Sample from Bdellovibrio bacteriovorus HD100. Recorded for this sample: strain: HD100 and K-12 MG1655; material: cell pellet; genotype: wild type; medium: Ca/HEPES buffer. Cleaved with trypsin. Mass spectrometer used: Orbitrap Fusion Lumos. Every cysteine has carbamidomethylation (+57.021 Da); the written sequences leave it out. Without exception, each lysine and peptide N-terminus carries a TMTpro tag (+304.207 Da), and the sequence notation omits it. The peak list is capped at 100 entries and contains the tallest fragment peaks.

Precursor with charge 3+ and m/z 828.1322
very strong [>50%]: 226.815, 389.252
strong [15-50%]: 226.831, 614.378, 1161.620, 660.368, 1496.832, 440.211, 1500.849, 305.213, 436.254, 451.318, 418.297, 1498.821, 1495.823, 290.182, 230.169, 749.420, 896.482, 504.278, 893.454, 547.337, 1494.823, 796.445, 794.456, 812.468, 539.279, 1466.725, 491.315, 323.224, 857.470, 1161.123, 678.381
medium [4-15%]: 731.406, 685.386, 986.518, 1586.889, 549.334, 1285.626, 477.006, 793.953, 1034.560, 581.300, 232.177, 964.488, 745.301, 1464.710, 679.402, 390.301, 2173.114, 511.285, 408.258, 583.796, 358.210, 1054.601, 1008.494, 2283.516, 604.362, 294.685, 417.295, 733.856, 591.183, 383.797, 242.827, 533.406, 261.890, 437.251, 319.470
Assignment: MIEAFPAKEGADYK
Reliability: confident, 99%
Lower-ranked matches: none close
Modifications: only the fixed ones | Elemental formula: C95[13C]21H183N19[15N]6O31S | Share of listed intensity explained: 25% | Backbone bonds with an ion: 9 of 13 | Protein: Pmm protein (pmm, Q6MRQ8) | Neutral mass: 2481.375 Da
Fragment assignments:
451.318: y(1)
614.378: y(2)
857.470: y(5)
986.518: y(6)
1586.889: y(9)
793.953: y(9)^2
436.254: b(1)
549.334: b(2)
678.381: b(3)
749.420: b(4)
896.482: b(5)
660.368: b(3)-H2O
731.406: b(4)-H2O
408.258: a(1)
305.213: cleaved tag
794.456: y(9)^2 iso1